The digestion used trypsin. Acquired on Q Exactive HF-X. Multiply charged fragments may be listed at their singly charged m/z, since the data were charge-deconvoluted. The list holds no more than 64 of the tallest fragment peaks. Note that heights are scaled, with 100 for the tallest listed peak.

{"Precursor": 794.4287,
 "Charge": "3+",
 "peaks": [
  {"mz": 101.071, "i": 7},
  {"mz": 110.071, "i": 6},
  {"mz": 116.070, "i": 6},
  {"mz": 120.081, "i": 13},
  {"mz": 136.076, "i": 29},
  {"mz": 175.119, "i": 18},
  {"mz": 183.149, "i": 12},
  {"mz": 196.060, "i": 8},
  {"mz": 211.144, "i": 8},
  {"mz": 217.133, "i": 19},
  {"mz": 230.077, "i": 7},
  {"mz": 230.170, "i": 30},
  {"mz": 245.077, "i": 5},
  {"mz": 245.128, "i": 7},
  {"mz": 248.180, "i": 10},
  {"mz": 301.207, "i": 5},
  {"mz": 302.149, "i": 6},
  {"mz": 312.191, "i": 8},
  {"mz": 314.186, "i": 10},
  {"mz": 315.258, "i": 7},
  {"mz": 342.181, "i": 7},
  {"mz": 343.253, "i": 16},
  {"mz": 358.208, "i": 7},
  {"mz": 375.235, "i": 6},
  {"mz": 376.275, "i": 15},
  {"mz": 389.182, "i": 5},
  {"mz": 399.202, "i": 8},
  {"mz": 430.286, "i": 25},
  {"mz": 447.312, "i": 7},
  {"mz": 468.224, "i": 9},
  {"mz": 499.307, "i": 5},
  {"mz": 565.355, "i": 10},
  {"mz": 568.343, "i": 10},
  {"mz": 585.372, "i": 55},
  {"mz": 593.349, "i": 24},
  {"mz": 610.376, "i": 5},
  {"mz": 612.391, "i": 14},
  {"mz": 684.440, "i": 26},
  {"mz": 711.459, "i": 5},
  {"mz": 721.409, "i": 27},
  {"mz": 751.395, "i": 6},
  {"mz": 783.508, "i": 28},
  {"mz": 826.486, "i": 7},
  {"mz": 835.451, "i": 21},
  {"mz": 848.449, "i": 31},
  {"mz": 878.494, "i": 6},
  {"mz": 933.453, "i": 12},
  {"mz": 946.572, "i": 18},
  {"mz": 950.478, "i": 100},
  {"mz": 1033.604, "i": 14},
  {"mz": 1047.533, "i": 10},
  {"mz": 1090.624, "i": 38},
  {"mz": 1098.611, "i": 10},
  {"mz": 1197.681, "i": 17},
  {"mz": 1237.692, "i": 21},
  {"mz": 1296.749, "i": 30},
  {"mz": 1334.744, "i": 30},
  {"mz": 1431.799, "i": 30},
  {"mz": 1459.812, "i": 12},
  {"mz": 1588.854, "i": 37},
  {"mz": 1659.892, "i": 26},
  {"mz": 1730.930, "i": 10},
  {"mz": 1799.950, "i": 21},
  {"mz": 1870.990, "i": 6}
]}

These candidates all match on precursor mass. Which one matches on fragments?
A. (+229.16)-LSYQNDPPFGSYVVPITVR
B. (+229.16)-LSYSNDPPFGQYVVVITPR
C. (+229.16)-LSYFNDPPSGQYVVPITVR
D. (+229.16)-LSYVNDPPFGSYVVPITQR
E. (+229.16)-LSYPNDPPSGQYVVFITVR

Option A: (+229.16)-LSYQNDPPFGSYVVPITVR.

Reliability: 0.99
Fragment annotation:
101.071	immonium Q
120.081	immonium F
136.076	immonium Y
175.119	y1
183.149	int(PI-CO)
211.144	int(PI)
217.133	int(PF-CO)
230.077	int(ND)
230.170	whole tag
245.128	int(PF)
302.149	int(PFG)
312.191	int(PIT)
315.258	a1
342.181	int(PPF)
343.253	b1
358.208	y3-NH3
375.235	y3
389.182	int(PFGS)
399.202	int(PPFG)
430.286	b2
565.355	a3
568.343	y5-NH3
585.372	y5
593.349	b3
684.440	y6
721.409	b4
783.508	y7
835.451	b5
933.453	b6-NH3
946.572	y8
950.478	b6
1033.604	y9
1047.533	b7
1090.624	y10
1237.692	y11
1334.744	y12
1431.799	y13